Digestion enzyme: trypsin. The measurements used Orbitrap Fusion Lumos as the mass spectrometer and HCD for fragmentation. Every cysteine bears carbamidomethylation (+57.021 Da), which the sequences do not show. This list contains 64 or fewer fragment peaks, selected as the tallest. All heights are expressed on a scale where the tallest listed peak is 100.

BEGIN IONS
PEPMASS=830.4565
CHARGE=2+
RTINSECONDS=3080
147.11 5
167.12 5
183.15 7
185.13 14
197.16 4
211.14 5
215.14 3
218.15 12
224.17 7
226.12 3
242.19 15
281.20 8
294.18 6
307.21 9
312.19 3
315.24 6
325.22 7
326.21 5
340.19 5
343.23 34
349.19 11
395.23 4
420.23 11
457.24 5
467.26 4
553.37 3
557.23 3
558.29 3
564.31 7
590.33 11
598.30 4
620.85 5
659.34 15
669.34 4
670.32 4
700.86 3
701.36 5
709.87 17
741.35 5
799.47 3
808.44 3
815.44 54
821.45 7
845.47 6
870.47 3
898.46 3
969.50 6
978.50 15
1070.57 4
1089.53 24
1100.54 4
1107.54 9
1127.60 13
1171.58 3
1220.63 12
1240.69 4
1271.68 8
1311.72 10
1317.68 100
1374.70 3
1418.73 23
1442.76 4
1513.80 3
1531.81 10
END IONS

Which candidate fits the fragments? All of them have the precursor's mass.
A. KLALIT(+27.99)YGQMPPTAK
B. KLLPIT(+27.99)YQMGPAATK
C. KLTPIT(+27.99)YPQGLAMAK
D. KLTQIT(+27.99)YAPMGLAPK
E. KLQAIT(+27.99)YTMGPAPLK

Choice C (KLTPIT(+27.99)YPQGLAMAK).

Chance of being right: 90%
Identified fragments: [(147.11, "y1"), (183.15, "PI-CO internal"), (185.13, "LA internal"), (211.14, "PI internal"), (215.14, "LT internal"), (218.15, "y2"), (224.17, "b2-H2O"), (226.12, "PQ internal"), (242.19, "b2"), (294.18, "LTP-H2O internal"), (312.19, "LTP internal"), (315.24, "a3"), (325.22, "b3-H2O"), (326.21, "b3-NH3"), (340.19, "PIT(+27.99) internal"), (343.23, "b3"), (349.19, "y3"), (420.23, "y4"), (467.26, "PQGLA internal"), (553.37, "b5"), (564.31, "b10²⁺"), (590.33, "y6"), (598.30, "PQGLAM internal"), (620.85, "b11²⁺"), (659.34, "y12²⁺"), (700.86, "y13-H2O²⁺"), (701.36, "y7-NH3"), (709.87, "y13²⁺"), (815.44, "y8"), (821.45, "parent-H2O²⁺"), (845.47, "b7"), (978.50, "y9"), (1089.53, "y10-H2O"), (1107.54, "y10"), (1127.60, "b10"), (1220.63, "y11"), (1240.69, "b11"), (1311.72, "b12"), (1317.68, "y12"), (1418.73, "y13"), (1442.76, "b13"), (1513.80, "b14"), (1531.81, "y14")]